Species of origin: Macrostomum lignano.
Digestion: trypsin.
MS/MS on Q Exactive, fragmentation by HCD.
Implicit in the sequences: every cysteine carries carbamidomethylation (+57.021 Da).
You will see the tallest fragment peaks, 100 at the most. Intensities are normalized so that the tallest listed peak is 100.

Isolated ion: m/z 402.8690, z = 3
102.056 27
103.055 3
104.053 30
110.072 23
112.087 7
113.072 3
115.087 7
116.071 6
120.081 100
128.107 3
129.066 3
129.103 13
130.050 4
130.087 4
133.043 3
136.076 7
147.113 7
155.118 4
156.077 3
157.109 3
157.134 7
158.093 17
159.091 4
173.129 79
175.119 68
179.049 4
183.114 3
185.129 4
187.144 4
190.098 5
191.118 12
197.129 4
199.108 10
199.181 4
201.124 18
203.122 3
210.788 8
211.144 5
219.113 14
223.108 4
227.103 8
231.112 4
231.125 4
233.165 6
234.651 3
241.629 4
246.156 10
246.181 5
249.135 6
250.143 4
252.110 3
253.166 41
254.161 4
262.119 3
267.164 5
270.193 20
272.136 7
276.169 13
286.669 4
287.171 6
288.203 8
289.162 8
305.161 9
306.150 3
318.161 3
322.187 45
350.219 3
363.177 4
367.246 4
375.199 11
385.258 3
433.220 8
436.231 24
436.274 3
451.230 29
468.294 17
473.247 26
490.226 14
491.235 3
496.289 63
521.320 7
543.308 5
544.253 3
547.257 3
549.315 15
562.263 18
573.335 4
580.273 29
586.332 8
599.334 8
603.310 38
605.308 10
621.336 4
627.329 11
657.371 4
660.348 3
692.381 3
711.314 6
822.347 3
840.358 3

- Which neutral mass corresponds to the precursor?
  It comes to 1205.585 Da, via (m/z − 1.00728) × 3.

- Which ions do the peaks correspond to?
  175.12 (y1 +R), 322.19 (y2 +F), 451.23 (y3 +E), 580.27 (y4 +E), 711.31 (y5 +M), 840.36 (y6 +E), 547.26 (y8 2+ +RP), 270.19 (b2 +LR), 367.25 (b3 +P), 496.29 (b4 +E), 627.33 (b5 +M), 157.11 (y1-H2O), 158.09 (y1-NH3), 305.16 (y2-NH3), 433.22 (y3-H2O), 562.26 (y4-H2O), 822.35 (y6-H2O), 253.17 (b2-NH3), 350.22 (b3-NH3), 468.29 (a4), 599.33 (a5), 199.11 (internal-PE-CO), 227.10 (internal-PE), 254.16 (internal-RP), 102.06 (immonium E), 104.05 (immonium M), 112.09 (immonium R-NH3), 120.08 (immonium F)

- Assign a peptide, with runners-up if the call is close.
  LRPEMEEFR, almost certain

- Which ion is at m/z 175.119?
  m/z 175.119 corresponds to y1, i.e. the last residue (R), charge 1+.

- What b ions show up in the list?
  b2, b3, b4 and b5.